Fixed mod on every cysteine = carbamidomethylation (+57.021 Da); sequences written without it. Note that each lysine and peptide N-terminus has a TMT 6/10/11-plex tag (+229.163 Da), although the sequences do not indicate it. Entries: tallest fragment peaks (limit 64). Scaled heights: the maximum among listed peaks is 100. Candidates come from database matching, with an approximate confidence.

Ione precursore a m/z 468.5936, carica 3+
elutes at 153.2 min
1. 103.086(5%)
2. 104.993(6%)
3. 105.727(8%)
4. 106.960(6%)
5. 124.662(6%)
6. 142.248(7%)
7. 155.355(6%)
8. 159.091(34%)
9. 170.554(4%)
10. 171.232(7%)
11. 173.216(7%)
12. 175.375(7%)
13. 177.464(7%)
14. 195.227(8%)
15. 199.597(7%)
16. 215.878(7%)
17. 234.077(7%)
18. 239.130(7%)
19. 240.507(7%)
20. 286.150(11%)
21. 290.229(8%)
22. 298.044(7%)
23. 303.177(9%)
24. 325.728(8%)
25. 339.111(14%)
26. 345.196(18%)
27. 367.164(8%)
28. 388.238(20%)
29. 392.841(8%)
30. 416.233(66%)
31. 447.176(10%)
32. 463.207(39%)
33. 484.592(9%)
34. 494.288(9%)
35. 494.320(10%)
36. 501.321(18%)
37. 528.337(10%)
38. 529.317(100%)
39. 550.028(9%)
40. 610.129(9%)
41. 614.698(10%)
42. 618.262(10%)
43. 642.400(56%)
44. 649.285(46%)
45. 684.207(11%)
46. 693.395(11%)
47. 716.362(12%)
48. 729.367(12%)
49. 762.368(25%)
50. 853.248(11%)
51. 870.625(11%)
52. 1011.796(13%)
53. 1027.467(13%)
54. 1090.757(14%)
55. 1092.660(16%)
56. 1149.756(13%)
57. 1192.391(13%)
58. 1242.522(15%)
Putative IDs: {"DALLLWCQR": "98%"}
Modified residues: only the fixed ones; Intensity explained: 51%; Bond coverage: 7 of 8; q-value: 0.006; Source protein: Spectrin beta (MGAL_10B018928, A0A8B6F9T9); Location: 194-202; Observed mass: 1402.759 Da
Identified fragments:
| m/z | ion |
|---|---|
| 529.317 | b3+ |
| 416.233 | b2+ |
| 642.400 | b4+ |
| 649.285 | y4+ |
| 463.207 | y3+ |
| 159.091 | W immonium |
| 762.368 | y5+ |
| 388.238 | a2+ |
| 345.196 | b1+ |
| 501.321 | a3+ |
| 286.150 | y2-NH3+ |
| 303.177 | y2+ |

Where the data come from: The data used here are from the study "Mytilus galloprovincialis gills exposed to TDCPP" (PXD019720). The biological source of the sample is Mytilus galloprovincialis. Digestion enzyme: trypsin. MS instrument: LTQ Orbitrap Elite.